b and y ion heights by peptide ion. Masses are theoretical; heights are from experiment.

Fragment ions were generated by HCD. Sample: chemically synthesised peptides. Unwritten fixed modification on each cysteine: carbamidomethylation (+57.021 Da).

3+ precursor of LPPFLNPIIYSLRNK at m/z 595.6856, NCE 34
-----
787.956(9999) y13^2+
780.436(9232) y6
211.144(8876) b2
893.520(8432) y7
147.113(7109) y1
1103.657(5400) y9
682.392(5043) b6
779.445(4858) b7
617.373(4472) y5
739.430(2756) y12^2+
552.332(2676) y9^2+
836.483(2295) y14^2+
261.156(2247) y2
892.529(1706) b8
447.264(1461) y7^2+
530.341(1411) y4
568.349(1240) b5
390.722(1077) y6^2+
-----

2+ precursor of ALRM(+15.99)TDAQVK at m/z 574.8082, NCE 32
-----
147.113(9999) y1
903.435(9330) b8
246.181(6420) y2
704.340(4506) b6
1002.504(3398) b9
445.277(3330) y4
452.221(3127) b8^2+
775.377(2927) b7
388.192(1457) b7^2+
-----

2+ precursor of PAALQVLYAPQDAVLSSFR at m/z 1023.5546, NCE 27
-----
1119.579(9999) y10
1190.616(6030) y11
1353.680(5380) y12
580.345(5273) b6
1466.764(3969) y13
481.277(3283) b5
693.429(2829) b7
927.530(2778) b9
240.134(2776) b3
353.218(2575) b4
856.493(1781) b8
1565.832(1720) y14
1693.891(1493) y15
169.097(674) b2
779.441(648) y7
-----

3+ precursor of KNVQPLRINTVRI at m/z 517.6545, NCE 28
-----
711.931(9999) y12^2+
654.909(4631) y11^2+
541.346(3169) y9^2+
605.375(2330) y10^2+
243.145(333) b2
342.214(300) b3
132.102(243) y1
488.319(209) y4
470.272(205) b4
602.362(154) y5
532.322(110) b9^2+
715.446(106) y6
632.380(88) b11^2+
418.759(87) b7^2+
492.819(76) y8^2+
436.277(74) y7^2+
288.203(66) y2
582.846(48) b10^2+
-----

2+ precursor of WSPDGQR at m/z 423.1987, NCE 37
-----
360.199(9999) y3
572.279(7958) y5
175.119(4826) y1
475.226(4751) y4
286.643(3303) y5^2+
659.311(2881) y6
-----

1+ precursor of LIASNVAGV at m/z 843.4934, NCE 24
-----
598.356(9999) b6
669.393(5947) b7
617.325(2038) y7
499.287(1815) b5
726.414(1680) b8
546.288(1473) y6
459.256(881) y5
298.213(450) b3
385.245(345) b4
345.213(266) y4
227.175(249) b2
246.145(199) y3
730.409(108) y8
175.108(21) y2
-----

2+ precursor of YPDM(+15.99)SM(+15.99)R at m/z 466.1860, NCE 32
-----
384.654(9999) y6^2+
671.249(2502) y5
768.302(1431) y6
556.222(904) y4
409.186(632) y3
261.123(494) b2
376.150(468) b3
175.119(341) y1
322.154(123) y2
336.128(74) y5^2+
523.186(31) b4
278.615(30) y4^2+
610.218(17) b5
-----

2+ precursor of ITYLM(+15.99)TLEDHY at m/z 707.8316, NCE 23
-----
600.766(9999) y9^2+
1200.524(6054) y9
924.377(5947) y7
1037.461(4575) y8
215.139(4121) b2
651.290(3669) y10^2+
777.341(3547) y6
563.210(2164) y4
378.202(1877) b3
1301.572(1669) y10
676.294(1459) y5
491.286(1163) b4
638.322(1129) b5
519.234(911) y8^2+
434.167(890) y3
617.295(862) b10^2+
319.140(526) y2
739.370(512) b6
852.454(388) b7
462.692(248) y7^2+
182.081(215) y1
1096.523(211) b9
981.496(190) b8
-----

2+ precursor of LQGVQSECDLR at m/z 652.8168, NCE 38
-----
1063.484(9999) y9
779.335(5497) y6
288.203(5322) y2
242.150(4672) b2
907.394(4316) y7
299.171(4118) b3
175.119(3506) y1
563.261(2220) y4
1006.462(1485) y8
692.303(1417) y5
403.230(654) y3
1191.542(115) y10
-----

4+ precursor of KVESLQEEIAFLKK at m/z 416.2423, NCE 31
-----
606.397(9999) y5
444.245(8324) b4
147.113(5881) y1
275.208(5583) y2
535.360(5174) y4
557.329(4553) b5
388.292(4142) y3
303.702(2886) y5^2+
719.481(2733) y6
360.244(1609) y6^2+
228.171(1246) b2
357.213(1125) b3
489.287(881) y8^2+
268.184(713) y4^2+
848.524(666) y7
343.198(446) b6^2+
-----

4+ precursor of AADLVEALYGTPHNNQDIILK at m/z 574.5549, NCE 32
-----
596.328(9999) y10^2+
260.197(7421) y2
670.341(6801) b7
599.304(6513) b6
258.108(5815) b3
147.113(5483) y1
143.081(4311) b2
371.193(4055) b4
470.261(3589) b5
756.894(3103) y13^2+
1094.595(3039) y9
957.536(2676) y8
373.281(2489) y3
486.365(2484) y4
675.362(2403) y12^2+
547.801(2341) y9^2+
642.342(1248) y17^3+
1191.648(1153) y10
843.493(996) y7
783.425(898) b8
813.436(776) y14^2+
729.451(618) y6
601.392(534) y5
646.852(371) y11^2+
848.954(310) y15^2+
187.144(230) y3^2+
-----

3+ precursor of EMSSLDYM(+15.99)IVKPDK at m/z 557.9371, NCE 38
-----
359.193(9999) y3
487.287(4047) y4
586.356(2510) y5
699.440(2436) y6
147.113(2263) y1
262.140(1756) y2
505.273(1246) y8^2+
846.475(1066) y7
562.786(1064) y9^2+
423.741(709) y7^2+
1124.566(663) y9
619.328(644) y10^2+
261.090(622) b2
1009.539(469) y8
662.844(221) y11^2+
548.238(187) b5
706.361(119) y12^2+
-----

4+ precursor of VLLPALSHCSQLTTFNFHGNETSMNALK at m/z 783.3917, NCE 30
-----
213.160(9999) b2
935.774(9711) y25^3+
1064.504(2264) y10
973.469(1954) y26^3+
147.113(1775) y1
906.423(1743) y16^2+
601.285(1653) y11^2+
855.899(1368) y15^2+
805.375(1356) y14^2+
1150.525(1356) y20^2+
903.423(1291) y24^3+
1262.571(1248) y22^2+
260.197(1088) y2
1201.563(1040) y11
731.841(880) y13^2+
842.050(854) y22^3+
813.039(829) y21^3+
326.244(737) b3
1070.510(651) y19^2+
879.744(497) y23^3+
962.965(436) y17^2+
674.819(373) y12^2+
1007.483(356) y9
1026.994(326) y18^2+
764.397(322) y7
331.234(292) y3
-----